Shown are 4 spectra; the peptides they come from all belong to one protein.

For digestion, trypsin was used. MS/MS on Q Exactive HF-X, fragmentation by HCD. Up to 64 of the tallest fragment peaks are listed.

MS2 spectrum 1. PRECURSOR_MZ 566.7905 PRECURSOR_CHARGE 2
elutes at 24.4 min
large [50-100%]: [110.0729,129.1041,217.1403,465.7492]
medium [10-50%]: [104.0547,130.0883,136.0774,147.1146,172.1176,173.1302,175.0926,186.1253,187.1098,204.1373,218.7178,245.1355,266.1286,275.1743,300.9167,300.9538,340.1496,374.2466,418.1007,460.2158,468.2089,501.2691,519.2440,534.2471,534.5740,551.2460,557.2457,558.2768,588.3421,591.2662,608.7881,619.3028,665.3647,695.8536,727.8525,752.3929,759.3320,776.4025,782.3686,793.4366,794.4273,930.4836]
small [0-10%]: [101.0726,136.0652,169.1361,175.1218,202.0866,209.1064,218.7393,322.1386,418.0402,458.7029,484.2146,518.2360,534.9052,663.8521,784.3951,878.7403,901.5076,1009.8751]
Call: MAHQYQVAGK
Reliability: high, 99%
Fragment assignments: y_1+ +K = 147.1146, y_2+ +G = 204.1373, y_3+ +A = 275.1743, y_4+ +V = 374.2466, y_6+ +YQ = 665.3647, y_7+ +Q = 793.4366, y_8+ +H = 930.4836, y_8++ = 465.7492, y_9++ +A = 501.2691, b_3+ +MAH = 340.1496, b_4+ +Q = 468.2089, b_6+ +YQ = 759.3320, y_1-H2O+ = 129.1041, y_1-NH3+ = 130.0883, y_2-H2O+ = 186.1253, y_2-NH3+ = 187.1098, y_7-NH3+ = 776.4025, b_3-H2O+ = 322.1386, a_2+ = 175.0926, precursor-NH3++ = 558.2768, int. AH = 209.1064, int. HQ = 266.1286, imm Q = 101.0726, imm M = 104.0547, imm H = 110.0729, imm Y = 136.0774

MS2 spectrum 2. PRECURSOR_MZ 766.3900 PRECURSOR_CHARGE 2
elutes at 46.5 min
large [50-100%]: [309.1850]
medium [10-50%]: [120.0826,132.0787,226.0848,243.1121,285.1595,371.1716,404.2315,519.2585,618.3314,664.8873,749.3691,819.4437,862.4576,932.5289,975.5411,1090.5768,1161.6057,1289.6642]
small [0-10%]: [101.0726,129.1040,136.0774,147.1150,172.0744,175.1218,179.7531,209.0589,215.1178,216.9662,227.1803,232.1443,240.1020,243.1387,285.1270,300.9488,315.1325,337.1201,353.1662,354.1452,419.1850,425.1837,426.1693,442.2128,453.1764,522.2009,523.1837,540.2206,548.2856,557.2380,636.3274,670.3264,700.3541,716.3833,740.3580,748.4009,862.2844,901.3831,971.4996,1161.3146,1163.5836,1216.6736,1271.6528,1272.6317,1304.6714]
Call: NQQADILMVDTAGR
Reliability: high, 99%
Fragment assignments: y_1+ +R = 175.1218, y_2+ +G = 232.1443, y_4+ +TA = 404.2315, y_5+ +D = 519.2585, y_6+ +V = 618.3314, y_7+ +M = 749.3691, y_8+ +L = 862.4576, y_9+ +I = 975.5411, y_10+ +D = 1090.5768, y_11+ +A = 1161.6057, y_12+ +Q = 1289.6642, b_2+ +NQ = 243.1121, b_3+ +Q = 371.1716, b_4+ +A = 442.2128, b_5+ +D = 557.2380, b_6+ +I = 670.3264, y_12-H2O+ = 1271.6528, y_12-NH3+ = 1272.6317, y_12-H2O++ = 636.3274, y_13-H2O++ = 700.3541, b_2-NH3+ = 226.0848, b_3-H2O+ = 353.1662, b_3-NH3+ = 354.1452, b_4-NH3+ = 425.1837, b_5-NH3+ = 540.2206, a_2+ = 215.1178, int. IL = 227.1803, int. QAD = 315.1325, imm Q = 101.0726

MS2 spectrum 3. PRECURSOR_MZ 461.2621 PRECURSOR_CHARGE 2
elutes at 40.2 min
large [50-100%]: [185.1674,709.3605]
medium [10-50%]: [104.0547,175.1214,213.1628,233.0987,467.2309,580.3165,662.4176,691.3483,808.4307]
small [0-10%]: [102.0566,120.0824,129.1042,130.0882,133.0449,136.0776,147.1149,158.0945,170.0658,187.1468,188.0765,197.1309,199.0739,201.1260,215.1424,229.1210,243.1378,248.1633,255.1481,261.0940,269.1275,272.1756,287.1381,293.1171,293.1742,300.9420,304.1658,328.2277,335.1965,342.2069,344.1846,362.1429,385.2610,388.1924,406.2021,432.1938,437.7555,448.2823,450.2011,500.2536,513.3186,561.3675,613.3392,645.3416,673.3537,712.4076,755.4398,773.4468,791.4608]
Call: LVELYER
Reliability: high, 99%
Fragment assignments: y_1+ +R = 175.1214, y_2+ +E = 304.1658, y_3+ +Y = 467.2309, y_4+ +L = 580.3165, y_5+ +E = 709.3605, y_6+ +V = 808.4307, b_2+ +LV = 213.1628, b_3+ +E = 342.2069, y_1-NH3+ = 158.0945, y_2-NH3+ = 287.1381, y_3-NH3+ = 450.2011, y_5-H2O+ = 691.3483, a_2+ = 185.1674, int. VE-CO = 201.1260, int. EL-CO = 215.1424, int. VE = 229.1210, int. EL = 243.1378, int. YE = 293.1171, int. ELY-H2O = 388.1924, int. ELY = 406.2021, imm E = 102.0566, imm Y = 136.0776
Likely co-fragmented peptide: METILSTK (2+, m/z 461.76): y_1+ = 147.1149, y_2+ = 248.1633, b_2+ = 261.0940, y_3+ = 335.1965, b_3+ = 362.1429, y_4+ = 448.2823, y_5+ = 561.3675, y_6+ = 662.4176, y_7+ = 791.4608

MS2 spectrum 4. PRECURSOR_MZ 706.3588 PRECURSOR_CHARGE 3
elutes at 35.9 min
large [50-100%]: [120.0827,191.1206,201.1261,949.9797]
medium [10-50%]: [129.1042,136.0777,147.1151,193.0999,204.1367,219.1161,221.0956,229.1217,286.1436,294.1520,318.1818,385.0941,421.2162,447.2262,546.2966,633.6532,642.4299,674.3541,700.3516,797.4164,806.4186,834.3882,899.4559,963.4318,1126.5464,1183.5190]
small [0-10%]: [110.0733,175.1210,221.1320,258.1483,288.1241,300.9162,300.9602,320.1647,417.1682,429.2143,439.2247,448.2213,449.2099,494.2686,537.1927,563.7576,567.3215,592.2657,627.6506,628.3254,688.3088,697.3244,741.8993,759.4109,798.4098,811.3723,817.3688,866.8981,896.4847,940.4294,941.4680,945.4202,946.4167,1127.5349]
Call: AFTGEEVEKTEVTEKYEK
Reliability: high, 99%
Fragment assignments: y_1+ +K = 147.1151, y_3+ +YE = 439.2247, y_4+ +K = 567.3215, y_6+ +TE = 797.4164, y_7+ +V = 896.4847, y_12++ = 741.8993, y_13++ +E = 806.4186, y_15++ +GE = 899.4559, y_16++ +T = 949.9797, y_16+++ = 633.6532, b_2+ +AF = 219.1161, b_3+ +T = 320.1647, y_1-H2O+ = 129.1042, y_2-H2O+ = 258.1483, y_3-H2O+ = 421.2162, y_16-NH3++ = 941.4680, a_2+ = 191.1206, precursor-H2O+++ = 700.3516, int. VT = 201.1261, int. TGE = 288.1241, int. TGEE = 417.1682, imm F = 120.0827, imm Y = 136.0777
Likely co-fragmented peptide: DLGYEC(+57.02)QVENGK (2+, m/z 706.32): y_2+ = 204.1367, b_2+ = 229.1217, b_3+ = 286.1436, y_3+ = 318.1818, y_4+ = 447.2262, b_4+ = 449.2099, y_5+ = 546.2966, y_6+ = 674.3541, y_7+ = 834.3882, y_8+ = 963.4318, y_10+ = 1183.5190

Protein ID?
Signal recognition particle receptor FtsY (ftsY, A0AAW9JYK7, Carnobacterium maltaromaticum).

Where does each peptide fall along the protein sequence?
AFTGEEVEKTEVTEKYEK (10-27), LVELYER (102-108), MAHQYQVAGK (143-152), NQQADILMVDTAGR (203-216).

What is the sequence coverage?
In residues: 49 of 331, or 15%.